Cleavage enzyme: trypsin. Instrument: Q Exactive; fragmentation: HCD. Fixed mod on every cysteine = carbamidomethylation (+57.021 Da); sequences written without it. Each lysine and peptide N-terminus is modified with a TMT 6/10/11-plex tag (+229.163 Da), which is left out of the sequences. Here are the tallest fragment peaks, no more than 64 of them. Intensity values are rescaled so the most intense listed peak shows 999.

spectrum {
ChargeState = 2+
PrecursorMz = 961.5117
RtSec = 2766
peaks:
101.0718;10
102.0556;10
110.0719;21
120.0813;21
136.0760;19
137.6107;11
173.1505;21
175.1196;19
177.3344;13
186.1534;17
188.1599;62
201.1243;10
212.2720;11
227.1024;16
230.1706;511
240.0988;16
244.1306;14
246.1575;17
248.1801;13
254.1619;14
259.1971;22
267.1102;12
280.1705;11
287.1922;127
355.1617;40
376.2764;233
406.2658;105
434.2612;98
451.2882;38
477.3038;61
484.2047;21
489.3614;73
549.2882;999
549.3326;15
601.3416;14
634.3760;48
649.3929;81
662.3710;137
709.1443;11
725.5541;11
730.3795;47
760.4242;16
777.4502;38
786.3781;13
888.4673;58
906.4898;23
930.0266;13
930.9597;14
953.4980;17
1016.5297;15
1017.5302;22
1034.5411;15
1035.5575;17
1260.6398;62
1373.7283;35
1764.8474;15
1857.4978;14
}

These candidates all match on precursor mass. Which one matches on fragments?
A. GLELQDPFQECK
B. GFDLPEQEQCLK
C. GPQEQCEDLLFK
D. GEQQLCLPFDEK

Best fit: B
Matched b and y ions: 2 for A, 14 for B, 2 for C and 2 for D.

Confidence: very high, 99%
Matched peaks:
376.2764  y1
489.3614  y2
649.3929  y3
777.4502  y4
906.4898  y5
1034.5411  y6
1260.6398  y8
1373.7283  y9
287.1922  b1
434.2612  b2
549.2882  b3
662.3710  b4
888.4673  b6
1016.5297  b7
760.4242  y4-NH3
1017.5302  y6-NH3
259.1971  a1
406.2658  a2
634.3760  a4
227.1024  internal PE
355.1617  internal PEQ
484.2047  internal PEQE
101.0718  Q immonium
102.0556  E immonium
120.0813  F immonium
230.1706  whole tag